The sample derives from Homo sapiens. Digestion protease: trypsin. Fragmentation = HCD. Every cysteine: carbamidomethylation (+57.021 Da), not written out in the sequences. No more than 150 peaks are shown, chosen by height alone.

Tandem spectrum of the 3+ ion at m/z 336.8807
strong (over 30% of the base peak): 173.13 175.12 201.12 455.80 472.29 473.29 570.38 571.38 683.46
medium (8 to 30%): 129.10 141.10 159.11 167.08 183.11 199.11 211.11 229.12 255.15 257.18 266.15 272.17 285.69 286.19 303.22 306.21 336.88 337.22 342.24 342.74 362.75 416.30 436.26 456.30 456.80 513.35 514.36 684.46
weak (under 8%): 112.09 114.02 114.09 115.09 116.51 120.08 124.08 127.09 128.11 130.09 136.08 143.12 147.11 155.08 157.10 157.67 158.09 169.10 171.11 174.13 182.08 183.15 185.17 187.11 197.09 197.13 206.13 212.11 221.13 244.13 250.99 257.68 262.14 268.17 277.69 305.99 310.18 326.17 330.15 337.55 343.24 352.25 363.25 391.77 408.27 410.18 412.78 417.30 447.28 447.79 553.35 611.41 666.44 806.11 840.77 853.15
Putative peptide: [Acetyl]-PSVLGPLKR
Confidence: 0.99
Mods: acetylation on the N-terminus
Molecular formula: C46H81N13O12
Precursor error: +7.4 ppm
Bond coverage: 7 of 8
Precursor neutral mass: 1007.620 Da
Order taken from the database: P1-S2
Identified fragments: Imm-R-NH3 at 112.09, y1-NH3 at 158.09, y1 at 175.12, a2 at 199.11, y4^2 at 257.18, y4^2 isotope at 257.68, int(LGP) at 268.17, y5^2 at 285.69, y5^2 isotope at 286.19, y2 at 303.22, b3 at 326.17, parent^3 at 336.88, parent^3 isotope at 337.22, y6^2 at 342.24, y7^2 at 391.77, y3 at 416.30, y3 isotope at 417.30, y4 at 513.35, y4 isotope at 514.36, y5-NH3 at 553.35, y5 at 570.38, y5 isotope at 571.38, y6-NH3 at 666.44, y6 at 683.46, y6 isotope at 684.46